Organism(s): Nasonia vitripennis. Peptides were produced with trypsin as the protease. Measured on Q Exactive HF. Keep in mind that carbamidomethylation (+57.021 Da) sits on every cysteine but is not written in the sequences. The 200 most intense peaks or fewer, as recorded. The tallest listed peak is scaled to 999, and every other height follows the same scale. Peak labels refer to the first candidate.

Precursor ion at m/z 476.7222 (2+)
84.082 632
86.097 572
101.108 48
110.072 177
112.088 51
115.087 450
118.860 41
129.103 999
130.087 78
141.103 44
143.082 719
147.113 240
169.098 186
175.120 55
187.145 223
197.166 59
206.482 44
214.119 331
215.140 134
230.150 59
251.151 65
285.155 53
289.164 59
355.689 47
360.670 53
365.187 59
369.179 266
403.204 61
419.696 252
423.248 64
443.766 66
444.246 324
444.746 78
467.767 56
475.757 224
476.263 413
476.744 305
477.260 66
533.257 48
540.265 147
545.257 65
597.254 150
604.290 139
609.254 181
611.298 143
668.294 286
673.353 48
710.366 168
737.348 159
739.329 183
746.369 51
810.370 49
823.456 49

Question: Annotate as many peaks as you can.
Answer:
147.11 y1
597.25 y5
668.29 y6
739.33 y7
810.37 y8
143.08 b2
214.12 b3
285.16 b4
129.10 y1-H2O
130.09 y1-NH3
533.26 y5-CH4SO
604.29 y6-CH4SO
746.37 y8-CH4SO
115.09 a2
84.08 Imm-K-NH3
101.11 Imm-K

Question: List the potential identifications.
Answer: AAAAATDM(ox)SK (confident, 99%)

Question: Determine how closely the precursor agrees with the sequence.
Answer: -3.5 ppm, based on a calculated m/z of 476.7238.

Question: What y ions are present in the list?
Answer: y1, y5, y6, y7 and y8.

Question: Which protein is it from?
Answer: UBX domain-containing protein 4 (A0A7M7G2K5), residues 296 to 305; it is shared, with other genes numbering 1.

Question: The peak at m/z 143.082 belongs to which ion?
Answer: Ion b2 is the peak at m/z 143.082: the first 2 residues (AA), charge 1+.